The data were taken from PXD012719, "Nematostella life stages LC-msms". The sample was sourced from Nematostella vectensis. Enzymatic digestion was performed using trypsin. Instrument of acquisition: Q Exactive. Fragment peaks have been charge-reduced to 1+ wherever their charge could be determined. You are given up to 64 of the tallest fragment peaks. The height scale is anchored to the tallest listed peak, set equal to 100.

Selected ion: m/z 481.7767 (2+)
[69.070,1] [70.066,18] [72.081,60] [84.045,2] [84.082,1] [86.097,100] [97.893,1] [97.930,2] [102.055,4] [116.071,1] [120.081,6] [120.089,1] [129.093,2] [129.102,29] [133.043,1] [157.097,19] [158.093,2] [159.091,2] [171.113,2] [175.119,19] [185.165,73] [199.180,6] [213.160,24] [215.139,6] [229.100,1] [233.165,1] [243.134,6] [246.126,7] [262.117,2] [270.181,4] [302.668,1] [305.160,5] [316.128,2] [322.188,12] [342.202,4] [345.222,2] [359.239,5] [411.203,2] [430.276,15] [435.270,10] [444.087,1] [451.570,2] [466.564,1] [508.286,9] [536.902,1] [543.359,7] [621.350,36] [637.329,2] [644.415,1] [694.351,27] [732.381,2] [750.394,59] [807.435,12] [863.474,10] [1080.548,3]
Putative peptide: VLEWIFR
Posterior probability: 0.99
Modified residues: none | Precursor mass error: +0.3 ppm | Matched intensity: 70% | Backbone bonds with an ion: 6 of 6 | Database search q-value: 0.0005 | Protein: phosphoenolpyruvate carboxykinase (GTP) (NEMVEDRAFT_v1g103590, A7S418) | Residues: 535-541 | Precursor neutral mass: 961.539 Da | Order not shown by the fragments: none
What each peak is:
175.119 → y1
322.188 → y2
435.270 → y3
621.350 → y4
750.394 → y5
863.474 → y6
213.160 → b2
342.202 → b3
158.093 → y1-NH3
305.160 → y2-NH3
302.668 → y4-NH3^2
732.381 → y5-H2O
185.165 → a2
215.139 → int. LE-CO
243.134 → int. LE
316.128 → int. EW
72.081 → imm. V
84.045 → imm. E-H2O
86.097 → imm. L/I
102.055 → imm. E
120.081 → imm. F
159.091 → imm. W